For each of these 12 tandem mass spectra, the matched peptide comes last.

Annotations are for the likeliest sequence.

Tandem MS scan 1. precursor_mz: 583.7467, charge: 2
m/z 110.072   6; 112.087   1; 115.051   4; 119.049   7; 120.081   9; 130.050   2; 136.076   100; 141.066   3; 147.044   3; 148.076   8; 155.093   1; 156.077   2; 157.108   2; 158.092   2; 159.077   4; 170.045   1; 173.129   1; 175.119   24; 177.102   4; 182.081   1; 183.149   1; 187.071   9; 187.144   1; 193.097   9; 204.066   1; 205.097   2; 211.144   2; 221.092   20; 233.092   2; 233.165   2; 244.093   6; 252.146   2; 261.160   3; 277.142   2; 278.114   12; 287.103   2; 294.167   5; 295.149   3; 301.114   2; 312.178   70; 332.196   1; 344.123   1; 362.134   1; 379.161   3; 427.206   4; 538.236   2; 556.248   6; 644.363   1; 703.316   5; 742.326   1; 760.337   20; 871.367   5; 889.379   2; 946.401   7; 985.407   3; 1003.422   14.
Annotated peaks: 175.12 -> y1; 312.18 -> y2; 427.21 -> y3; 556.25 -> y4; 703.32 -> y5; 760.34 -> y6; 889.38 -> y7; 946.40 -> y8; 1003.42 -> y9; 221.09 -> b2; 278.11 -> b3; 157.11 -> y1-H2O; 158.09 -> y1-NH3; 294.17 -> y2-H2O; 295.15 -> y2-NH3; 538.24 -> y4-H2O; 742.33 -> y6-H2O; 871.37 -> y7-H2O; 985.41 -> y9-H2O; 193.10 -> a2; 115.05 -> internal GG; 159.08 -> internal GE-CO; 177.10 -> internal GF-CO; 187.07 -> internal GE; 205.10 -> internal GF; 244.09 -> internal GGE; 301.11 -> internal GGEG; 110.07 -> immonium H; 112.09 -> immonium R-NH3; 120.08 -> immonium F; 136.08 -> immonium Y
Sequence: YGGEGFEDHR
Chance of being right: 99%
Mods: none
Elemental formula: C50H67N15O18
Cleavages seen: 9 of 9
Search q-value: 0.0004
Peptide ends: one end was not made by the enzyme

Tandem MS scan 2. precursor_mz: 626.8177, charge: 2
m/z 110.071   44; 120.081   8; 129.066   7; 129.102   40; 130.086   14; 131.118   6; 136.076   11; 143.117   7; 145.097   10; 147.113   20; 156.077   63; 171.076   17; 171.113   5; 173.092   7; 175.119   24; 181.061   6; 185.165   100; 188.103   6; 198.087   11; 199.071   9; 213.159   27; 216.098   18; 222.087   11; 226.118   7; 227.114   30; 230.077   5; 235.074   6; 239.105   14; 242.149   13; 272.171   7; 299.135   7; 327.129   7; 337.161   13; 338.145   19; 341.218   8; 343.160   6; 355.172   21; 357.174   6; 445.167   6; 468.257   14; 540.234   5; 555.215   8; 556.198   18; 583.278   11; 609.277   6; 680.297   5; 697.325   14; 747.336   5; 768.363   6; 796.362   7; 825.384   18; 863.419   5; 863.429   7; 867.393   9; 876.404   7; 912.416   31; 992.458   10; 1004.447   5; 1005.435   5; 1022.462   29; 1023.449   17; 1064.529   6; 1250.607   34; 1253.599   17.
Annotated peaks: 156.08 -> y1; 227.11 -> y2; 355.17 -> y3; 468.26 -> y4; 583.28 -> y5; 697.33 -> y6; 768.36 -> y7; 825.38 -> y8; 912.42 -> y9; 213.16 -> b2; 341.22 -> b3; 337.16 -> y3-H2O; 338.15 -> y3-NH3; 680.30 -> y6-NH3; 1022.46 -> y10-H2O; 1023.45 -> y10-NH3; 185.17 -> a2; 129.07 -> internal GA; 188.10 -> internal QS-CO; 198.09 -> internal QS-H2O; 216.10 -> internal QS; 230.08 -> internal ND; 242.15 -> internal IQ; 343.16 -> internal NDI; 357.17 -> internal DIQ; 110.07 -> immonium H
Sequence: VIQSGANDIQAH
Chance of being right: 99%
Mods: none
Elemental formula: C52H85N17O19
Cleavages seen: 10 of 11
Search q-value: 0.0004
Peptide ends: one end was not made by the enzyme

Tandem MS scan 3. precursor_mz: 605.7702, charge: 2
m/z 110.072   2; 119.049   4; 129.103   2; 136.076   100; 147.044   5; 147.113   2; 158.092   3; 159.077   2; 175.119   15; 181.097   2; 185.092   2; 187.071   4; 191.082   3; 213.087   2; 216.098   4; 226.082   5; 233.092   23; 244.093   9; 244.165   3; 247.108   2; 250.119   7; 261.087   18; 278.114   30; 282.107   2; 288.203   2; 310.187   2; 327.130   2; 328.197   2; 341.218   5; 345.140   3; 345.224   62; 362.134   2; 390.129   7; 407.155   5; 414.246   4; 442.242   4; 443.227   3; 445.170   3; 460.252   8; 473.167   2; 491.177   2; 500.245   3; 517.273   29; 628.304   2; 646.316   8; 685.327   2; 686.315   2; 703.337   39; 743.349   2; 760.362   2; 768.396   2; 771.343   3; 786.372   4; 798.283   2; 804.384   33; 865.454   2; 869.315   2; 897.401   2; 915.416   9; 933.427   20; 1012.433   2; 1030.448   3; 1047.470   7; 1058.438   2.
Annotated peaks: 175.12 -> y1; 288.20 -> y2; 345.22 -> y3; 460.25 -> y4; 517.27 -> y5; 646.32 -> y6; 703.34 -> y7; 804.38 -> y8; 933.43 -> y9; 1047.47 -> y10; 278.11 -> b2; 407.16 -> b3; 158.09 -> y1-NH3; 328.20 -> y3-NH3; 442.24 -> y4-H2O; 443.23 -> y4-NH3; 500.25 -> y5-NH3; 628.30 -> y6-H2O; 685.33 -> y7-H2O; 686.32 -> y7-NH3; 786.37 -> y8-H2O; 915.42 -> y9-H2O; 1030.45 -> y10-NH3; 261.09 -> b2-NH3; 390.13 -> b3-NH3; 491.18 -> b4-NH3; 250.12 -> a2; 159.08 -> internal TG; 187.07 -> internal GE; 216.10 -> internal NE-CO; 226.08 -> internal NE-H2O; 244.09 -> internal NE; 327.13 -> internal NET-H2O; 345.14 -> internal NET; 136.08 -> immonium Y
Sequence: YNETGEGN[+0.9840]GLR
Chance of being right: 99%
Mods: deamidation on N8
Elemental formula: C49H75N15O21
Cleavages seen: 10 of 10
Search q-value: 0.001

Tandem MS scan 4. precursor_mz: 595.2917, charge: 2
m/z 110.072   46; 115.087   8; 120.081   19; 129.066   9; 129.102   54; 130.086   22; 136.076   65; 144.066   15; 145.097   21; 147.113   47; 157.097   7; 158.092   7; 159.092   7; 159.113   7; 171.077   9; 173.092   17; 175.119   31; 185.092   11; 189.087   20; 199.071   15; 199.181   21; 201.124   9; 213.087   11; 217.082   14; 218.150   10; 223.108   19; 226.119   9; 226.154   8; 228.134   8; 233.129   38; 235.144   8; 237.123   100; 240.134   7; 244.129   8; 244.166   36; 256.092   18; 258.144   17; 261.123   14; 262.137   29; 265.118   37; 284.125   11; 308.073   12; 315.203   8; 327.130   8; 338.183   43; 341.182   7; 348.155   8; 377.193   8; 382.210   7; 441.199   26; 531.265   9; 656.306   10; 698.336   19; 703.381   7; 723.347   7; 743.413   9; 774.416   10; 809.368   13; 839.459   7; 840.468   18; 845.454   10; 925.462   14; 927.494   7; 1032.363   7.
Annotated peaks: 147.11 -> y1; 244.17 -> y2; 315.20 -> y3; 703.38 -> y7; 774.42 -> y8; 845.45 -> y9; 129.10 -> y1-H2O; 130.09 -> y1-NH3; 226.15 -> y2-H2O; 256.09 -> b3-H2O; 327.13 -> b4-H2O
Sequence: GDTAAAMSVAAPK
Chance of being right: 85%
Mods: none
Elemental formula: C49H84N14O18S
Cleavages seen: 6 of 12
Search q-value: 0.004

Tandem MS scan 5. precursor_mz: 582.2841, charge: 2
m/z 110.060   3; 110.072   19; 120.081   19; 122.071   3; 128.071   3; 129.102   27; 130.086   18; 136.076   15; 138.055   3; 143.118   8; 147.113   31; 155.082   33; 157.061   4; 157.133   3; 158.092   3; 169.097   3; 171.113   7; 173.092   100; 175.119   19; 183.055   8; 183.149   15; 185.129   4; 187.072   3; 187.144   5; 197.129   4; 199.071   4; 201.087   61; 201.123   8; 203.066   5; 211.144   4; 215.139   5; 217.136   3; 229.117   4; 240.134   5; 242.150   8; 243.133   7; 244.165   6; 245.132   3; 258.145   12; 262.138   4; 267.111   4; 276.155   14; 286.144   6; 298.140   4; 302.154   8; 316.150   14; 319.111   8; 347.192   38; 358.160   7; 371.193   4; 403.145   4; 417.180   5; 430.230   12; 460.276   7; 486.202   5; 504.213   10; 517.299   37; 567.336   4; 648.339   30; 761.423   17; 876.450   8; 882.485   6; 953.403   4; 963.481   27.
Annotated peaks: 147.11 -> y1; 276.16 -> y2; 347.19 -> y3; 460.28 -> y4; 517.30 -> y5; 648.34 -> y6; 761.42 -> y7; 876.45 -> y8; 963.48 -> y9; 201.09 -> b2; 403.15 -> b4; 129.10 -> y1-H2O; 130.09 -> y1-NH3; 258.15 -> y2-H2O; 173.09 -> a2; 143.12 -> internal GI-CO; 157.13 -> internal IA-CO; 171.11 -> internal GI; 185.13 -> internal IA; 201.12 -> internal DL-CO; 203.07 -> internal SD; 217.14 -> internal LM-CO; 229.12 -> internal DL; 242.15 -> internal GIA; 245.13 -> internal LM; 298.14 -> internal SDL-H2O; 302.15 -> internal LMG; 316.15 -> internal SDL; 371.19 -> internal GIAE; 417.18 -> internal DLMG
Sequence: AESDLMGIAEK
Chance of being right: 99%
Mods: none
Elemental formula: C48H82N12O19S
Cleavages seen: 9 of 10
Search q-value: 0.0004
Peptide ends: one end was not made by the enzyme

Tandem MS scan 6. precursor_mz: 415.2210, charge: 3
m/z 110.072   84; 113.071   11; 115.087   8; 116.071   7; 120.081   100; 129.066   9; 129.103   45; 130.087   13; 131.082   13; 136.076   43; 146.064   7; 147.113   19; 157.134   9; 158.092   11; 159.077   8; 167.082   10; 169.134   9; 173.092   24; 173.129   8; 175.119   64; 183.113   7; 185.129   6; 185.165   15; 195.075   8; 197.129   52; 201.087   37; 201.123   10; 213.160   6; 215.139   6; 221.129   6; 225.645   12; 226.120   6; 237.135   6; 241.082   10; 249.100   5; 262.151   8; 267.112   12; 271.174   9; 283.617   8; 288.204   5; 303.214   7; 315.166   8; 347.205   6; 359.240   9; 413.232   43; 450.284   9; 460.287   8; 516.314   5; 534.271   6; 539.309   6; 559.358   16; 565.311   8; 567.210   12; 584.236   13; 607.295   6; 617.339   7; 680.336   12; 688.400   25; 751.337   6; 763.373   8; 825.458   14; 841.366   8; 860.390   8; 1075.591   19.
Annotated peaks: 175.12 -> y1; 347.21 -> y3; 460.29 -> y4; 559.36 -> y5; 688.40 -> y6; 825.46 -> y7; 413.23 -> y7^2; 158.09 -> y1-NH3; 271.17 -> y5-H2O^2; 110.07 -> immonium H
Sequence: MSTVHEVITAR
Chance of being right: 99%
Mods: none
Elemental formula: C52H90N16O17S
Cleavages seen: 6 of 10
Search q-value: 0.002
Peptide ends: one end was not made by the enzyme

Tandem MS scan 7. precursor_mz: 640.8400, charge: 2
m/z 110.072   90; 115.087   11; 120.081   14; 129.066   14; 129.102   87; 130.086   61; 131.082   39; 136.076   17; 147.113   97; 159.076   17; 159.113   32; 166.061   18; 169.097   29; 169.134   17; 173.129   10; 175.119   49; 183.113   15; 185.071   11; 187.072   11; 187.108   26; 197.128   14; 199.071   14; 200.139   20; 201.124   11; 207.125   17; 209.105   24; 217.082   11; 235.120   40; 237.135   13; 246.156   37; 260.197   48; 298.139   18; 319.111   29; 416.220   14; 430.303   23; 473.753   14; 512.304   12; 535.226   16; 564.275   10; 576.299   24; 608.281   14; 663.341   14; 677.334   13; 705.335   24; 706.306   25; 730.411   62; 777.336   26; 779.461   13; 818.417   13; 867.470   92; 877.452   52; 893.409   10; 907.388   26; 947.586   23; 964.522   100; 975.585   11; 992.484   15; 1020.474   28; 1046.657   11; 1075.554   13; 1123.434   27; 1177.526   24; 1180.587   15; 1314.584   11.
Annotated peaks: 147.11 -> y1; 260.20 -> y2; 430.30 -> y4; 730.41 -> y7; 867.47 -> y8; 964.52 -> y9; 1180.59 -> y11; 187.11 -> b2; 907.39 -> b9; 1020.47 -> b10; 129.10 -> y1-H2O; 130.09 -> y1-NH3; 1075.55 -> y10-H2O; 169.10 -> b2-H2O; 298.14 -> b3-H2O; 159.11 -> a2; 992.48 -> a10; 199.07 -> internal SE-H2O; 207.13 -> internal PH-CO; 217.08 -> internal SE; 235.12 -> internal PH; 535.23 -> internal PHGQD; 110.07 -> immonium H
Sequence: VSEPHGQDGILK with an M+1 precursor
Chance of being right: 99%
Mods: none
Elemental formula: C55H90N16O19
Cleavages seen: 9 of 11
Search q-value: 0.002

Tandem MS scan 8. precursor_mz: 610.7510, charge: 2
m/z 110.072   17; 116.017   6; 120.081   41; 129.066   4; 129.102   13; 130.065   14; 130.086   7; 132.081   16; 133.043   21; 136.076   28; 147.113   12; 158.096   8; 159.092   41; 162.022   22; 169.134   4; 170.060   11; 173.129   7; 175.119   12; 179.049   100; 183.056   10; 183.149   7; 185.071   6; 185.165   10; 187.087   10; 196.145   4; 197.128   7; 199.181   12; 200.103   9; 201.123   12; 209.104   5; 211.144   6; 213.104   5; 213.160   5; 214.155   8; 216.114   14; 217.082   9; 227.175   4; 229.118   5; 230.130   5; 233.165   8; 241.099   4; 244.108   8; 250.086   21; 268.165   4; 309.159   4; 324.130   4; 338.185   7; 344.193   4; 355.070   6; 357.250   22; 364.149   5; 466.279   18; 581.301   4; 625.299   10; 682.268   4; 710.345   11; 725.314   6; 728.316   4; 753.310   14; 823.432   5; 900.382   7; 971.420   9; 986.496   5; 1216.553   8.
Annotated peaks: 179.05 -> y1; 250.09 -> y2; 244.11 -> b2; 682.27 -> b5; 753.31 -> b6; 900.38 -> b7; 971.42 -> b8; 216.11 -> a2; 725.31 -> a6; 324.13 -> internal DHA; 110.07 -> immonium H; 120.08 -> immonium F; 133.04 -> immonium C(cam); 159.09 -> immonium W
Sequence: GWWDHAFAAC[+57.0215]
Chance of being right: 99%
Mods: carbamidomethylation on C10
Elemental formula: C57H69N15O14S
Cleavages seen: 6 of 9
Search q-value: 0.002
Peptide ends: one end was not made by the enzyme

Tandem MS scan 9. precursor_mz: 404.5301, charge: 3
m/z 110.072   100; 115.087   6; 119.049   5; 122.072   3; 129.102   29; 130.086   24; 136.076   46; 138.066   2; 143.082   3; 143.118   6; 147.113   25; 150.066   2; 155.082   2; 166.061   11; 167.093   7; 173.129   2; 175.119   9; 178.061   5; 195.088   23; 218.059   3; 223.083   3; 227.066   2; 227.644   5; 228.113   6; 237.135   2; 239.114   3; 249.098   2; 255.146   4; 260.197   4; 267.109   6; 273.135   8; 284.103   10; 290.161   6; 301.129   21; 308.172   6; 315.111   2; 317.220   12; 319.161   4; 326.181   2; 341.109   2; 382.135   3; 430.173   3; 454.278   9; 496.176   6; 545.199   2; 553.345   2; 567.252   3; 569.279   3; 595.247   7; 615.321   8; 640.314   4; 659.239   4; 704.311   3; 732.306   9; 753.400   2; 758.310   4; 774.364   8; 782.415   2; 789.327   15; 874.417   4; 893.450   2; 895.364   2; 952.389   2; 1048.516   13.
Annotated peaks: 147.11 -> y1; 260.20 -> y2; 317.22 -> y3; 454.28 -> y4; 227.64 -> y4^2; 553.35 -> y5; 782.42 -> y7; 1048.52 -> y9; 301.13 -> b2; 430.17 -> b3; 545.20 -> b4; 659.24 -> b5; 758.31 -> b6; 895.36 -> b7; 952.39 -> b8; 129.10 -> y1-H2O; 130.09 -> y1-NH3; 893.45 -> y8-H2O; 273.14 -> a2; 167.09 -> internal HG-CO; 195.09 -> internal HG; 237.14 -> internal VH; 239.11 -> internal HE-CO; 249.10 -> internal HE-H2O; 267.11 -> internal HE; 308.17 -> internal HGI; 382.14 -> internal HED; 496.18 -> internal HEDN; 110.07 -> immonium H; 136.08 -> immonium Y
Sequence: YHEDNVHGIK
Chance of being right: 99%
Mods: none
Elemental formula: C53H78N16O17
Cleavages seen: 9 of 9
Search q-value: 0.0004
Peptide ends: one end was not made by the enzyme

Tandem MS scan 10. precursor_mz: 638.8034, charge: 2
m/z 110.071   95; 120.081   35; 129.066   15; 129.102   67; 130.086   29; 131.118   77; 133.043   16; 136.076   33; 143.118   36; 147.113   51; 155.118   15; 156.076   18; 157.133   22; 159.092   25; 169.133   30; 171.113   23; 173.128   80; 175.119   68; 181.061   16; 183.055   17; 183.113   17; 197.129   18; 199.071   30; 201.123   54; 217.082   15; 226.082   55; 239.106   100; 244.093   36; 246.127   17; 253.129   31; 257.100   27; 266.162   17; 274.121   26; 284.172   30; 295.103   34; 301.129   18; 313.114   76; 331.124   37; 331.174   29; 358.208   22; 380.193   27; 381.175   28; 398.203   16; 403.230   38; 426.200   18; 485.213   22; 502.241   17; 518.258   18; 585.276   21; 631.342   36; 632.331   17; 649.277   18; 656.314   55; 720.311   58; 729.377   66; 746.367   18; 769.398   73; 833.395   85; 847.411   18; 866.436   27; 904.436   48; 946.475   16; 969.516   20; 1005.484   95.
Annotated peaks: 147.11 -> y1; 284.17 -> y2; 502.24 -> y3; 649.28 -> y4; 720.31 -> y5; 833.40 -> y6; 946.48 -> y7; 244.09 -> b2; 331.12 -> b3; 129.10 -> y1-H2O; 130.09 -> y1-NH3; 266.16 -> y2-H2O; 485.21 -> y3-NH3; 585.28 -> y4-CH4SO; 656.31 -> y5-CH4SO; 769.40 -> y6-CH4SO; 969.52 -> y8-CH4SO; 226.08 -> b2-H2O; 313.11 -> b3-H2O; 426.20 -> b4-H2O; 110.07 -> immonium H; 159.09 -> immonium W
Sequence: ENSILAM[+15.9949]W[+31.9898]HK
Chance of being right: 90%
Mods: oxidation on M7 and dioxidation on W8
Elemental formula: C55H85N15O18S
Cleavages seen: 8 of 9
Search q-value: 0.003

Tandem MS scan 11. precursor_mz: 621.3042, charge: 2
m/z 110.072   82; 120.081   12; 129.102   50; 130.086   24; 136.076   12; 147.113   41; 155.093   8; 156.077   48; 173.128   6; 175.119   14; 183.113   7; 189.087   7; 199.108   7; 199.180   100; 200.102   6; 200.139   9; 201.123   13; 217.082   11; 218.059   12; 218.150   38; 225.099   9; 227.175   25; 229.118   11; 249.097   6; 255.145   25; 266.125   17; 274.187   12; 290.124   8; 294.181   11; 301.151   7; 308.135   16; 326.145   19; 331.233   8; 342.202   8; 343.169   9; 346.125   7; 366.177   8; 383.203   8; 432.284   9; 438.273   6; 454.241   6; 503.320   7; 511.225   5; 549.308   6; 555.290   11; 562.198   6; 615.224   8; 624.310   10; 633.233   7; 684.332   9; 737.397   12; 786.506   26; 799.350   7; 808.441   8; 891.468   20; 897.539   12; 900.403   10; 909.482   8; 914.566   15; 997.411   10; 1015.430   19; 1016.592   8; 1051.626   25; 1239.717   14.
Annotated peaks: 156.08 -> y1; 255.15 -> y2; 383.20 -> y3; 454.24 -> y4; 555.29 -> y5; 684.33 -> y6; 799.35 -> y7; 900.40 -> y8; 1015.43 -> y9; 227.18 -> b2; 342.20 -> b3; 366.18 -> y3-NH3; 199.18 -> a2; 301.15 -> internal TAQ; 346.13 -> internal TDE; 110.07 -> immonium H
Sequence: LLDTDETAQVH
Chance of being right: 99%
Mods: none
Elemental formula: C52H84N14O21
Cleavages seen: 9 of 10
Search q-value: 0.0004
Peptide ends: one end was not made by the enzyme

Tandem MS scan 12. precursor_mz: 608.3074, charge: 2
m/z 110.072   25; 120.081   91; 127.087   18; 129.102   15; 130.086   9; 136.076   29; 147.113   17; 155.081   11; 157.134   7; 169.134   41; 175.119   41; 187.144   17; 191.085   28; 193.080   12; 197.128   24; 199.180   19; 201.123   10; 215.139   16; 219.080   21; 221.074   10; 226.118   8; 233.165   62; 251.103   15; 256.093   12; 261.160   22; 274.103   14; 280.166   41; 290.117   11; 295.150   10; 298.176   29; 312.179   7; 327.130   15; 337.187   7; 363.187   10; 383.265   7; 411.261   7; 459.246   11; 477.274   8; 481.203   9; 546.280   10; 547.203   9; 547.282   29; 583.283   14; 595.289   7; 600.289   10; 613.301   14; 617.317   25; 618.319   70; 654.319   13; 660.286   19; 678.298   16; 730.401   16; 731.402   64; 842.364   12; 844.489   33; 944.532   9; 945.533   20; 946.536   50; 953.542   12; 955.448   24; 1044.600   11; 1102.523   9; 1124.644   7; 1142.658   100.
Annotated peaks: 147.11 -> y1; 337.19 -> y2; 842.36 -> y6; 955.45 -> y7; 1102.52 -> y8; 261.16 -> b2; 618.32 -> b5; 129.10 -> y1-H2O; 130.09 -> y1-NH3; 233.17 -> a2; 120.08 -> immonium F
Sequence: IFLDENFW[+3.9949]K
Chance of being right: 90%
Mods: oxidation to kynurenine on W8
Elemental formula: C59H82N12O16
Cleavages seen: 6 of 8
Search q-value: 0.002

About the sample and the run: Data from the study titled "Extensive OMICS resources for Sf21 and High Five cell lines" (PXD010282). Species in the dataset: Spodoptera frugiperda and Trichoplusia ni. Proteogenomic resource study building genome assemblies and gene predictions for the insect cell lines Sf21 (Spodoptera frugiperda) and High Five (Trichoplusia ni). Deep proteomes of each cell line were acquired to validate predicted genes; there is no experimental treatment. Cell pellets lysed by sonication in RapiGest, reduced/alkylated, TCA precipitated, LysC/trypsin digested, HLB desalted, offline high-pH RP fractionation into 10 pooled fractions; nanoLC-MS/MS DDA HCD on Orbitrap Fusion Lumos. Protein digestion was performed with trypsin. Peaks come from MaxQuant's processed lists, in which most multiply charged fragments are given as 1+.